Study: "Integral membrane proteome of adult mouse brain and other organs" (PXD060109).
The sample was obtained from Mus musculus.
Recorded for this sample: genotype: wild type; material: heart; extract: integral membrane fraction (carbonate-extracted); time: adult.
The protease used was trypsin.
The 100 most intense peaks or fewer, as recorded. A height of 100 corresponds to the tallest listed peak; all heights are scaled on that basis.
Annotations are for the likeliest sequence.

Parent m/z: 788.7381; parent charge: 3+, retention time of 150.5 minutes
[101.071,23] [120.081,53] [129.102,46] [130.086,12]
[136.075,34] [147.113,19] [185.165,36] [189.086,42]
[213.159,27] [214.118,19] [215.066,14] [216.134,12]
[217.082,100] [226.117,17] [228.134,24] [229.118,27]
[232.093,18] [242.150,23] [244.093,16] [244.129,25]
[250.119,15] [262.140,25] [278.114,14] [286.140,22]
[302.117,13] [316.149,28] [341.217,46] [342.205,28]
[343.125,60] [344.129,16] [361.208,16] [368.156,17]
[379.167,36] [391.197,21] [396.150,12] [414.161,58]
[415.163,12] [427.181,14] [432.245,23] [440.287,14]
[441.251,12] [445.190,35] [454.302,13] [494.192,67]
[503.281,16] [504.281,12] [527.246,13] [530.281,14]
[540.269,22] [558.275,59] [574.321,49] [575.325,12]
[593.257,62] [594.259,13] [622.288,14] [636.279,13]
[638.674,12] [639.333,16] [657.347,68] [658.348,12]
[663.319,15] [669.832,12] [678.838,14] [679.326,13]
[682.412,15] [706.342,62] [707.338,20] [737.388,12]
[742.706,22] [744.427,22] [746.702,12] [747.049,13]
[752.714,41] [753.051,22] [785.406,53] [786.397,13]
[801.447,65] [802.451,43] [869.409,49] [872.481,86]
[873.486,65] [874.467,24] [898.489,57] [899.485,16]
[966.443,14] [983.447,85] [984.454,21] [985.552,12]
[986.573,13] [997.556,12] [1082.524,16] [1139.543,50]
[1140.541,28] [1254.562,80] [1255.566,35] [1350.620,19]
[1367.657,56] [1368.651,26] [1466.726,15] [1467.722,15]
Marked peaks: 147.113 = y1 +K; 379.167 = y3 +CE; 494.192 = y4 +D; 593.257 = y5 +V; 706.342 = y6 +L; 869.409 = y7 +Y; 983.447 = y8 +N; 1082.524 = y9 +V; 1139.543 = y10 +G; 1254.562 = y11 +D; 1367.657 = y12 +I; 1466.726 = y13 +V; 217.082 = b2 +SE; 316.149 = b3 +V; 445.190 = b4 +E; 558.275 = b5 +L; 657.347 = b6 +V; 785.406 = b7 +Q; 898.489 = b8 +I; 997.556 = b9 +V; 129.102 = y1-18; 130.086 = y1-17; 966.443 = y8-17; 1350.620 = y12-17; 427.181 = b4-18; 540.269 = b5-18; 639.333 = b6-18; 189.086 = a2; 530.281 = a5; 185.165 = int(LV-28); 213.159 = int(LV); 214.118 = int(VN); 228.134 = int(VQ); 229.118 = int(EV); 242.150 = int(QI); 250.119 = int(NY-28); 278.114 = int(NY); 286.140 = int(IDG); 341.217 = int(LVQ); 342.205 = int(VEL); 391.197 = int(NYL); 440.287 = int(VQIV); 454.302 = int(LVQI); 101.071 = imm(Q); 136.075 = imm(Y); 594.259 = y5 isotope; 658.348 = b6 isotope; 899.485 = b8 isotope; 984.454 = y8 isotope; 1140.541 = y10 isotope; 1255.566 = y11 isotope; 1368.651 = y12 isotope; 1467.722 = y13 isotope
Candidate: SEVELVQIVIDGVNYLVDCEK 0.99
Molecular formula: C104H170N24O36S | Monoisotopic mass: 2363.1930 Da | Matched intensity: 61% | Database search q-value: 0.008 | Taxon: Mus musculus | Residues whose order the peaks leave open: S1-E2, C19-E20